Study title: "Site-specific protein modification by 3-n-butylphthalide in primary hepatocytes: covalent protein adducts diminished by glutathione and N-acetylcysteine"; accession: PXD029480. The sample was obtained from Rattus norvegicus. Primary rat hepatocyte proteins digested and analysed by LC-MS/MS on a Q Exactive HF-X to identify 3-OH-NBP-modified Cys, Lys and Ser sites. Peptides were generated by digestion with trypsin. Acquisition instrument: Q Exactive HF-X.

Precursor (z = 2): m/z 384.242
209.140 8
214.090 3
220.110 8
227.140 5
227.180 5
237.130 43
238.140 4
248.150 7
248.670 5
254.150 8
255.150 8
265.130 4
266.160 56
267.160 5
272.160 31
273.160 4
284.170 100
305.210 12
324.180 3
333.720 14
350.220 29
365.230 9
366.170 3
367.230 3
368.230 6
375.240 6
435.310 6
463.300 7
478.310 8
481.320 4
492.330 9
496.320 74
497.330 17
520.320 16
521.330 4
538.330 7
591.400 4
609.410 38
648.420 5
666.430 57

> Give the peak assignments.
284.170 y(2) +HK, 496.320 y(4) +IV, 248.670 y(4)²⁺, 609.410 y(5) +L, 305.210 y(5)²⁺, 666.430 y(6) +G, 333.720 y(6)²⁺, 272.160 b(3) +TGL, 266.160 y(2)-H2O, 365.230 y(3)-H2O, 254.150 b(3)-H2O, 367.230 b(4)-H2O, 375.240 precursor-H2O²⁺, 350.220 int IVH, 463.300 int LIVH

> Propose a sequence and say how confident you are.
TGLIVHK
Reliability: probable, 95%

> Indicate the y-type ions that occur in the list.
y2, y4, y5 and y6.